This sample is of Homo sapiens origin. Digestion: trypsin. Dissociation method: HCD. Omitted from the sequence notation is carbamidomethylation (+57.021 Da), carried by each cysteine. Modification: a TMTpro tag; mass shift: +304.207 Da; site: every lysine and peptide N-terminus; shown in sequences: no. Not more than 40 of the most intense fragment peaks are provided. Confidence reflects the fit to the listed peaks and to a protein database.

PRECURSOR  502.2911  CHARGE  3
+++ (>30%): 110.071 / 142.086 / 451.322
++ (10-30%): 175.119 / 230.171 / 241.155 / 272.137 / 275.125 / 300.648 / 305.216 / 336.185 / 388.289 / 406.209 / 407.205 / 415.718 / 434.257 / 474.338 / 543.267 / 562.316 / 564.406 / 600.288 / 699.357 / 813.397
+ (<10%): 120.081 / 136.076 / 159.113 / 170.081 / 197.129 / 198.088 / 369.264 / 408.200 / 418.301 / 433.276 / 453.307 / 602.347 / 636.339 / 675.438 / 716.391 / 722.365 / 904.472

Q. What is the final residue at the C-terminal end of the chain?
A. K = lysine.

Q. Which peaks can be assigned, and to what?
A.
110.071  Imm-H
305.216  cleaved tag
407.205  b4^2+
451.322  y1
564.406  y2
675.438  y3-NH3
699.357  b3
813.397  b4

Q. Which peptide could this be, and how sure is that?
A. CHPNQIK [0.90]

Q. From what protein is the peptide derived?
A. Sterile alpha motif domain-containing protein 9-like (SAMD9L, Q8IVG5), residues 424 to 430.

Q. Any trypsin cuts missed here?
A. None.